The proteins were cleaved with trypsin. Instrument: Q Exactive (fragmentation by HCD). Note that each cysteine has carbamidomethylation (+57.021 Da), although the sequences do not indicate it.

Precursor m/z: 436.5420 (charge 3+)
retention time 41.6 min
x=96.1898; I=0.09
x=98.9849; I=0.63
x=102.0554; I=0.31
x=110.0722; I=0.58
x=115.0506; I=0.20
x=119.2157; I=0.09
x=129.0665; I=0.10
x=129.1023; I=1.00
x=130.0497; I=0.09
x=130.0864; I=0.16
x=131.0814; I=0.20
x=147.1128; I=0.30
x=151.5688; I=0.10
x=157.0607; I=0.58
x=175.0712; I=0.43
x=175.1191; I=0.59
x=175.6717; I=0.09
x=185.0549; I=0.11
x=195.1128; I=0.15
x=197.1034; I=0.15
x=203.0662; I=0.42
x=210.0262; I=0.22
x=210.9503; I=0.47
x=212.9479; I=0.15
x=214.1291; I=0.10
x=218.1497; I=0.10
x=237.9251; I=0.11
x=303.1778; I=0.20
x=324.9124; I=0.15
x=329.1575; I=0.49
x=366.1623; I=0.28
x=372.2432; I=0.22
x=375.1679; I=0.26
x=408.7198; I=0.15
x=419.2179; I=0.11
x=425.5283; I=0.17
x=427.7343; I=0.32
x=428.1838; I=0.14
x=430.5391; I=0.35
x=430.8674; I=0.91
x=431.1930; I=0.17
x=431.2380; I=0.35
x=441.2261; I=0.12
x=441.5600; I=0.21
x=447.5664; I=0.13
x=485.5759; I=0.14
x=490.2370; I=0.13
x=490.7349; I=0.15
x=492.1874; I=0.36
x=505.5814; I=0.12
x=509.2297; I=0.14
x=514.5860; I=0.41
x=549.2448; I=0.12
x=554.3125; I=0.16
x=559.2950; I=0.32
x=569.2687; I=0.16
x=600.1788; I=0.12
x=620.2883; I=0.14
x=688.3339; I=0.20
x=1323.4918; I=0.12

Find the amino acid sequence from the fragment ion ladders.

With a charge of 3+, the precursor at m/z 436.5420 amounts to 1306.604 Da as a neutral molecule.

In the y series, reading runs from the C-terminus and begins at water plus a proton (19.018):
y1 175.1191: +156.1013 = R
y2 303.1778: +128.0587 = Q
y3 431.2380: +128.0602 = Q
y4 559.2950: +128.0570 = Q
y5 688.3339: +129.0389 = E
Last y -> MH+ (whole peptide): 619.28 = unidentified residues

b series, read from the N-terminus, beginning at a proton (1.007):
b2 214.1291: +213.1218 = a gap that could be G + R, or N + V
b3 329.1575: +115.0284 = D
b4 492.1874: +163.0299 = M(+31.99)
b5 620.2883: +128.1009 = K

What the steps support is <gap 213.1218>DM[+31.9898]KEQQQR; they leave the rest open.

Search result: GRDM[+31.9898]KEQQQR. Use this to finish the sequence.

The gap of 213.1218 is GR, calculated 213.123.
Whole peptide: calculated 1306.605 Da, measured 1306.604.

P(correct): 0.90
Fragment ions: parent-NH3+++ at 430.8674, y1 at 175.1191, b3 at 329.1575, b4 at 492.1874, parent-H2O+++ at 430.5391, y3 at 431.2380, y4 at 559.2950, E immonium at 102.0554, b6-H2O++ at 366.1623, b6++ at 375.1679, y2 at 303.1778, y5 at 688.3339, y7++ isotope at 490.7349, y6++ at 408.7198, b2-NH3 at 197.1034, b5 at 620.2883, y7++ at 490.2370, b2 at 214.1291